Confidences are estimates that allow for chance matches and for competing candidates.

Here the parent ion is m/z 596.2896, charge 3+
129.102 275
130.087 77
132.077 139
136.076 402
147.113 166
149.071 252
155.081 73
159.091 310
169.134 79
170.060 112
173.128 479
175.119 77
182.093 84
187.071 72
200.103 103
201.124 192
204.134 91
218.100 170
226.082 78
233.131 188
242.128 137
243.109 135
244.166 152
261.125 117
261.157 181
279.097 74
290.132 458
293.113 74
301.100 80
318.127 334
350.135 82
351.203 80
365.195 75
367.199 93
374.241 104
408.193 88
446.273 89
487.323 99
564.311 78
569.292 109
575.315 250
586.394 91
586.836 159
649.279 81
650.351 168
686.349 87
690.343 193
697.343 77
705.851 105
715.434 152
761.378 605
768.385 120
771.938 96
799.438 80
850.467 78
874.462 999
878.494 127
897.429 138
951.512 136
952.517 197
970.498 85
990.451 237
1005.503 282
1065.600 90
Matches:
#1 ADIDYALQEAQTTYGK - 0.90
Modified residues: none
Chemical formula: C78H119N19O29
Matched intensity: 16%
Bonds covered: 9 of 15
Protein match: Small ribosomal subunit protein uS3 (rpsC, A0A1H4N9W7)
Protein positions: 179-194
Residues the ladder does not order: A1-D2, I3-A6, L7-Q8
Interpreted peaks:
mz,ion
129.102,y1-18
130.087,y1-17
136.076,Imm-Y
147.113,y1
187.071,b2
204.134,y2
367.199,y3
569.292,y5
649.279,b6
697.343,y6
768.385,y7
897.429,y8

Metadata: Biological source: Maribacter sp. MAR_2009_72. Conditions of this sample: strain: MAR_2009_72 (DSM 29384); material: cells; medium: HaHa_100V with 0.3 g/L casamino acids; treatment: galactose; dose: 2 g/L; time: harvest at OD600 0.25. Proteolysis was carried out with trypsin. Mass spectrometer: Q Exactive HF. Fragmentation method: HCD.